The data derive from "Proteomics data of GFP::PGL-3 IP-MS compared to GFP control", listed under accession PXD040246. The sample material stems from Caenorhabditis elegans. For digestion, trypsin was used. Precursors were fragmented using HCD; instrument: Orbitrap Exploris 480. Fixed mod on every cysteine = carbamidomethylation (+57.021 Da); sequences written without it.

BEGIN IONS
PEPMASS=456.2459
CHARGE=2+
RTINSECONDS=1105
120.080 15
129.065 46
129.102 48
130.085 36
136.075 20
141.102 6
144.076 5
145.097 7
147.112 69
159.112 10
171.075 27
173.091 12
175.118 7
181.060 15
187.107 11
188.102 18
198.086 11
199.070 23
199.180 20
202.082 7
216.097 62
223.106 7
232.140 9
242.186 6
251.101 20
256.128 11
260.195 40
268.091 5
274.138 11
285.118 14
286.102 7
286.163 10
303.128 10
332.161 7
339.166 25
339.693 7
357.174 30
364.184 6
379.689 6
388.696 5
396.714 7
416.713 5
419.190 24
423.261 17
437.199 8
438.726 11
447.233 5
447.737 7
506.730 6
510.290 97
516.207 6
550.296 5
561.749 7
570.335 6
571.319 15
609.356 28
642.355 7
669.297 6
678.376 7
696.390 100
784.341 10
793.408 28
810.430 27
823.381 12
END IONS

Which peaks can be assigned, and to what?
[(147.112, "y1"), (260.195, "y2"), (423.261, "y3"), (510.290, "y4"), (609.356, "y5"), (696.390, "y6"), (810.430, "y7"), (216.097, "b2"), (303.128, "b3"), (129.102, "y1-H2O"), (130.085, "y1-NH3"), (242.186, "y2-H2O"), (678.376, "y6-H2O"), (339.693, "y6-H2O^2"), (793.408, "y7-NH3"), (396.714, "y7-H2O^2"), (198.086, "b2-H2O"), (199.070, "b2-NH3"), (285.118, "b3-H2O"), (286.102, "b3-NH3"), (188.102, "a2"), (447.233, "precursor-H2O^2"), (159.112, "SV-CO internal"), (187.107, "SV internal"), (202.082, "NS internal"), (223.106, "SY-CO internal"), (251.101, "SY internal"), (256.128, "SVS-H2O internal"), (274.138, "SVS internal"), (364.184, "SYI internal"), (437.199, "SVSY internal"), (136.075, "Imm-Y")]

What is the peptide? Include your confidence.
TNSVSYIK
Match probability: 99%
Other candidates: none

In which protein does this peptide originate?
BCAS3 WD40 domain-containing protein (CELE_F56C9.10, A0A486WY26), residues 182 to 189.

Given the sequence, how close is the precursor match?
Theoretical m/z 456.2453; mass error +1.4 ppm.

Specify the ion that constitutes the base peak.
Ion y6 is the peak at m/z 696.390: the last 6 residues (SVSYIK), charge 1+.